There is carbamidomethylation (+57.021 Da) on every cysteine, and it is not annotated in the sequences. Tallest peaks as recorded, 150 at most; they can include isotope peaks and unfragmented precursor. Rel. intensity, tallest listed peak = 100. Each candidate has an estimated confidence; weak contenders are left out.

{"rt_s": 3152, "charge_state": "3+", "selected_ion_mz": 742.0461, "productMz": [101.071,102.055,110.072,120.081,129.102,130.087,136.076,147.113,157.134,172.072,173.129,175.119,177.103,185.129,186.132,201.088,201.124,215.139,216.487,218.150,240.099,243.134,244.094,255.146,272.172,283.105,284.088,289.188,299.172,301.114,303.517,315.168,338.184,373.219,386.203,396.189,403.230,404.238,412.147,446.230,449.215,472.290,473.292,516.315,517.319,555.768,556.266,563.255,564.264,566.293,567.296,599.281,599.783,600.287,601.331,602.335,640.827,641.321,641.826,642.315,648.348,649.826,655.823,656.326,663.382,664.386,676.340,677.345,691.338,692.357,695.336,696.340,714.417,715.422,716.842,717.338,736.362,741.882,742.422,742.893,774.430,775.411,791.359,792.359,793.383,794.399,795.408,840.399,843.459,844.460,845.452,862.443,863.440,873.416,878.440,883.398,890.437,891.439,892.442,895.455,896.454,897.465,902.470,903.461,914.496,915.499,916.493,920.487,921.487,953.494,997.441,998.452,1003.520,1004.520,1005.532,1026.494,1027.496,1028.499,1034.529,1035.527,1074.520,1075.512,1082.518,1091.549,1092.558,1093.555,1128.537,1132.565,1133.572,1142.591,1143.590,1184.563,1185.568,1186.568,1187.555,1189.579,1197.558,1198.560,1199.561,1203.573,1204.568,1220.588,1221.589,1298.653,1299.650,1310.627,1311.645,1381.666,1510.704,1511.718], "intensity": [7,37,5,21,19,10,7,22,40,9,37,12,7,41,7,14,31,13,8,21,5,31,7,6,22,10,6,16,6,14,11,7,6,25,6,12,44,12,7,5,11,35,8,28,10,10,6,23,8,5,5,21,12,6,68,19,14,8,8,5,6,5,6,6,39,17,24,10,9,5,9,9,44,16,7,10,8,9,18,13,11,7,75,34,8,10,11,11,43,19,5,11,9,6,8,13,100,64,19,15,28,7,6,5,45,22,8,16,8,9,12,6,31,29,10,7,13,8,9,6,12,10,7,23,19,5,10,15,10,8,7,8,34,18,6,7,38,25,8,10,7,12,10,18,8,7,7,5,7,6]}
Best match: SINPHYQIEDIAEIEVTPR - 99%
PTMs: none
Molecular formula: C98H154N26O33
Error: -0.3 ppm
Explained intensity: 32%
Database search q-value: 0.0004
Source protein: Transcription termination/antitermination protein NusA (nusA, A0ABT6TH69)
Order taken from the database: S1-I2, P4-Q7
Peak assignments: imm. Q at 101.071, imm. E at 102.055, imm. H at 110.072, imm. Y at 136.076, a2 at 173.129, y1 at 175.119, b2 at 201.124, y2-NH3 at 255.146, y2 at 272.172, b3 at 315.168, y3 at 373.219, y4 at 472.290, y4 iso1 at 473.292, b10^2 at 599.281, b10^2 iso1 at 599.783, b10^2 iso2 at 600.287, y5 at 601.331, y5 iso1 at 602.335, b11^2 at 655.823, b11^2 iso1 at 656.326, b12^2 at 691.338, y6 at 714.417, y6 iso1 at 715.422, p-NH3^3 at 736.362, b7 at 840.399, y7 at 843.459, y7 iso1 at 844.460, y8 at 914.496, y8 iso1 at 915.499, b8 at 953.494, y17-H2O^2 at 1003.520, b9 at 1082.518, y10 at 1142.591, y10 iso1 at 1143.590, b10 at 1197.558, b10 iso1 at 1198.560, b10 iso2 at 1199.561, b11 at 1310.627, b12 at 1381.666, b13 at 1510.704, b13 iso1 at 1511.718

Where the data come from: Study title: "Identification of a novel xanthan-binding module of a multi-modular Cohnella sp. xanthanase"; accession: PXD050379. Sample organism: Cohnella sp. Experimental condition: strain: 56 VKM B-36720; genome: JAZDQE000000000; material: culture supernatant (secretome); extract: in-gel tryptic digest. Cleavage enzyme: trypsin. Fragment spectra were generated by HCD and measured on Q Exactive HF.